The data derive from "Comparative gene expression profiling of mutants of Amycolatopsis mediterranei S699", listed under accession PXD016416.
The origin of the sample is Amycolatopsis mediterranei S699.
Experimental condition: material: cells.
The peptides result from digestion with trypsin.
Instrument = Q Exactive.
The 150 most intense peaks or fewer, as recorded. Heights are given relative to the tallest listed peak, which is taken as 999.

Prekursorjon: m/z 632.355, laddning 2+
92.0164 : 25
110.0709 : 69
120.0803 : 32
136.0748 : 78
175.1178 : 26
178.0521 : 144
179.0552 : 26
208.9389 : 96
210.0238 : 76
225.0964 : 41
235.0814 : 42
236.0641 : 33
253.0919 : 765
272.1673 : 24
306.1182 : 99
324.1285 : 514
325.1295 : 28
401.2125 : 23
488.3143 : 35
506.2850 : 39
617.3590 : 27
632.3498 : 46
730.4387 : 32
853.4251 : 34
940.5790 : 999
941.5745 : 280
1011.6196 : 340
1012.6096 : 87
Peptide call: DHAPLLEVLTR (confidence 99%)
PTMs: none; Molecular formula: C56H94N16O17; Calculated monoisotopic mass: 1262.6983 Da; Share of listed intensity explained: 82%; Cleavages seen: 6 of 10; Organism: Amycolatopsis mediterranei; Neutral mass: 1262.695 Da
Assignments: immonium H = 110.0709, y1 = 175.1178, a2 = 225.0964, b2-H2O = 235.0814, b2 = 253.0919, b3-H2O = 306.1182, b3 = 324.1285, b3 13C = 325.1295, y4 = 488.3143, y5 = 617.3590, prec++ = 632.3498, y6 = 730.4387, y8 = 940.5790, y8 13C = 941.5745, y9 = 1011.6196